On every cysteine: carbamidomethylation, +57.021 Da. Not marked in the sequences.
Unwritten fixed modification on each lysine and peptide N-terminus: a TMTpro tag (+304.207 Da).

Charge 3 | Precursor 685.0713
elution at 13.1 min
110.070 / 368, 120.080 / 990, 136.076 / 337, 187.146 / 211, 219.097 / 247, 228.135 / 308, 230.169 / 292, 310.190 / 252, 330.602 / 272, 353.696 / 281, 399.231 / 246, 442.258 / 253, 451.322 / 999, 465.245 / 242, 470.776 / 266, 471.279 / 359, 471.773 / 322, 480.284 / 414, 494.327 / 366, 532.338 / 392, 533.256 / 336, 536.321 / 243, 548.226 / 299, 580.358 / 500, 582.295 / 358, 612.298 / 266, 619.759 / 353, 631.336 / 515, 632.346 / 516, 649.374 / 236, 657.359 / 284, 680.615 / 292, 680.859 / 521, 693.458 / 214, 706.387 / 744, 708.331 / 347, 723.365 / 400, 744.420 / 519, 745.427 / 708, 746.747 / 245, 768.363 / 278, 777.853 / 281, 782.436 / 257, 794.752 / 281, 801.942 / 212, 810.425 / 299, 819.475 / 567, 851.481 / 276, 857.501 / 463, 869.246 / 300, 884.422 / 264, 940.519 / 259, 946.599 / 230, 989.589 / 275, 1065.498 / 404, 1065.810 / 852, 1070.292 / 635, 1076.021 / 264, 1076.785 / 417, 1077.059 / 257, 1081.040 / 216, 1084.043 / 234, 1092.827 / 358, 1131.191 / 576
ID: CLQLLGNLGSLEK 90%
PTMs: only the fixed ones | Calculated mass: 2052.1898 Da | Intensity explained: 15% | Backbone bonds with an ion: 7 of 12 | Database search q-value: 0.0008 | Organism: Homo sapiens | Residues whose order the peaks leave open: L2-Q3, L5-G6, N7-S10
Annotation: 451.32 (y1), 465.25 (b1), 580.36 (y2), 693.46 (y3), 706.39 (b3), 819.48 (b4), 989.59 (b6)

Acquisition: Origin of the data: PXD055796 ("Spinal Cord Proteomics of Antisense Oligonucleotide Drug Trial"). Sample species: Homo sapiens. Sample details: run type: fraction series; material: spinal cord tissue; extract: high-pH reversed-phase peptide fraction; fraction: 28. For digestion, trypsin was used. Fragment spectra were generated by HCD and measured on Orbitrap Astral.